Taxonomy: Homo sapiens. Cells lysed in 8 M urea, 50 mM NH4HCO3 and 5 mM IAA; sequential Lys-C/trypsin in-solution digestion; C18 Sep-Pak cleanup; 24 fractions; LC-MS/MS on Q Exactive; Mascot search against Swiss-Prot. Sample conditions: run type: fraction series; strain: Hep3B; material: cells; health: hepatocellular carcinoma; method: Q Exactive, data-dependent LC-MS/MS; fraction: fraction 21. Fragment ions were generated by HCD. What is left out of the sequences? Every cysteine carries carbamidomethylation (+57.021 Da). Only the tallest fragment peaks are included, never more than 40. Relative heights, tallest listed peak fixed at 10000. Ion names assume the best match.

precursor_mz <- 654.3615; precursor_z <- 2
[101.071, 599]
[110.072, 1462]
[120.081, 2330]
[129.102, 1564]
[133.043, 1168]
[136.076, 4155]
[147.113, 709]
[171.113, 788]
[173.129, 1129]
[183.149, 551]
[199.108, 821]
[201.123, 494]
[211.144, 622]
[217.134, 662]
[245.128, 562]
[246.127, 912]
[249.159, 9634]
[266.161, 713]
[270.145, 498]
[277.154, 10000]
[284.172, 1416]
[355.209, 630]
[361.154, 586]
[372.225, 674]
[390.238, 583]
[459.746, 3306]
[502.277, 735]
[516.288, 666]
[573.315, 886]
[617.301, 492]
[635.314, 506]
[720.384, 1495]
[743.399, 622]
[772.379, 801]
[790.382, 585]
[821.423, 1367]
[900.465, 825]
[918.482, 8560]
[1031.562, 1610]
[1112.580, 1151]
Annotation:
y(1) +K	147.113
y(2) +H	284.172
y(3) +A	355.209
y(4) +F	502.277
y(5) +A	573.315
y(6) +F	720.384
y(7) +T	821.423
y(8) +P	918.482
y(8)²⁺	459.746
y(9) +L	1031.562
y(9)²⁺	516.288
b(2) +YL	277.154
b(3) +L	390.238
y(1)-H2O	129.102
y(2)-H2O	266.161
y(8)-H2O	900.465
b(3)-H2O	372.225
a(2)	249.159
int(PT-CO)	171.113
int(LP-CO)	183.149
int(PT)	199.108
int(LP)	211.144
imm. H	110.072
imm. F	120.081
imm. Y	136.076
Top hit: YLLPTFAFAHK (confidence 99%)
Mods: none; Mass error: +0.8 ppm; Explained intensity: 84%